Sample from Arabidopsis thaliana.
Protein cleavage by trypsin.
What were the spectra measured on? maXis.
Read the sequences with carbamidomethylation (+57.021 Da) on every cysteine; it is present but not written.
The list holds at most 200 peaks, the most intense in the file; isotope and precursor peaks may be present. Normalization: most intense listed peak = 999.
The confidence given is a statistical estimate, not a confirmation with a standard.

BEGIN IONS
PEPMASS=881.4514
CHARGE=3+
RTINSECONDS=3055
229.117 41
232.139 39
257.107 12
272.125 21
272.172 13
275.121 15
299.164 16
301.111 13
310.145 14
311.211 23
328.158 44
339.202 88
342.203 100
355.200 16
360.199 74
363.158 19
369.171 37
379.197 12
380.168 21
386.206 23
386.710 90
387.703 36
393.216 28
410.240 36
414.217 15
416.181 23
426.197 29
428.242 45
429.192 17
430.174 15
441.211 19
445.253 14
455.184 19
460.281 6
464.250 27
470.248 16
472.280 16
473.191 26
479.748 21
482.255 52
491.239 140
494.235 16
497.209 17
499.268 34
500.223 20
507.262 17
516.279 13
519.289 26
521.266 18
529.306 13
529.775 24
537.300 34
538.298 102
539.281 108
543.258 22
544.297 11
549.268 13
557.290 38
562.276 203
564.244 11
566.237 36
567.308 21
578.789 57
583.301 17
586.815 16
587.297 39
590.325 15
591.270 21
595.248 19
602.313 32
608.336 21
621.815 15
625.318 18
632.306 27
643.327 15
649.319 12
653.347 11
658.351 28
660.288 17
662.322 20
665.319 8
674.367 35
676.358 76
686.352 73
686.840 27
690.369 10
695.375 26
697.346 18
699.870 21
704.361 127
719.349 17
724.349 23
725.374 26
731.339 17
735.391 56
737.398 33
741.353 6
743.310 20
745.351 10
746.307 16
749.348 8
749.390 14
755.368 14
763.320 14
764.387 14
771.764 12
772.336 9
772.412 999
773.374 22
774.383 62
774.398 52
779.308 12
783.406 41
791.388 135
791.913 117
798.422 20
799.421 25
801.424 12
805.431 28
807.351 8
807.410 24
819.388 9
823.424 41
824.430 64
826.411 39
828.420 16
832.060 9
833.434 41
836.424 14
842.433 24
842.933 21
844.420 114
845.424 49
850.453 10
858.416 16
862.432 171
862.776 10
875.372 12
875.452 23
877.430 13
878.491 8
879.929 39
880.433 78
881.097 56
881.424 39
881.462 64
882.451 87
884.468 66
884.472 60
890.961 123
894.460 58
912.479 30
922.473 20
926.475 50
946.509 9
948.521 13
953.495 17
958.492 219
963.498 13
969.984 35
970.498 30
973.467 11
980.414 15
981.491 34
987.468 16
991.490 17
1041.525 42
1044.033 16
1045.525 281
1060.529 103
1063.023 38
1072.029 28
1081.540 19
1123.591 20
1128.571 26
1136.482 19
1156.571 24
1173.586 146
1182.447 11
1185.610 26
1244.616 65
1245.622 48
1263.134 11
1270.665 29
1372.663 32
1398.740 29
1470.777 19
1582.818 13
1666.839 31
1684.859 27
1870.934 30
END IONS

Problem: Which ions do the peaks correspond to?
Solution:
y2 232.139
y3 360.199
y4 491.239
y5 562.276
y7 772.412
y7²⁺ 386.710
y8 958.492
y8²⁺ 479.748
y9 1045.525
y10 1173.586
y10²⁺ 587.297
y11 1244.616
y12 1372.663
y12²⁺ 686.840
y14 1582.818
y14²⁺ 791.913
y15²⁺ 842.433
y16²⁺ 890.961
y17²⁺ 926.475
y18²⁺ 969.984
y20²⁺ 1072.029
b2 229.117
b3 342.203
b6 557.290
b7 704.361
b8 791.388
b9 862.432
b11 1060.529
b13 1270.665
b14 1398.740
b17 1684.859
b18 1870.934
y10-NH3 1156.571
y10-NH3²⁺ 578.789
y14-NH3²⁺ 783.406
y15-H2O²⁺ 833.434
y20-H2O²⁺ 1063.023
b5-H2O 482.255
b6-H2O 539.281
b7-H2O 686.352
b8-H2O 773.374
b9-H2O 844.420
b17-H2O 1666.839
prec-H2O³⁺ 875.452
int(QAQ) 328.158
int(PIQ) 339.202
int(PIQA) 410.240
int(PTPIQ) 537.300
int(PIQAQ) 538.298
int(PTPIQA) 608.336
y15²⁺+i 842.933
b9-H2O+i 845.424
y11+i 1245.622

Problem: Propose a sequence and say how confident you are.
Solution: EVLSAGFSAPTPIQAQSWPIAMQGR
Conf.: 0.99
Close rivals: none

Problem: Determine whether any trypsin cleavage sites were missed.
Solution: Missed cleavages: none.

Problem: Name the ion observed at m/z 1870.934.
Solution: The peak at m/z 1870.934 is the ion b18, which here means the first 18 residues (EVLSAGFSAPTPIQAQSW), charge 1+.

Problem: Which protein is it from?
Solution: DEAD-box ATP-dependent RNA helicase 14 (RH14, Q8H136), residues 172 to 196; the same sequence is also encoded elsewhere (other genes: 2).

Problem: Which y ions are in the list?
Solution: y2, y3, y4, y5, y7, y8, y9, y10, y11, y12, y14, y15, y16, y17, y18 and y20.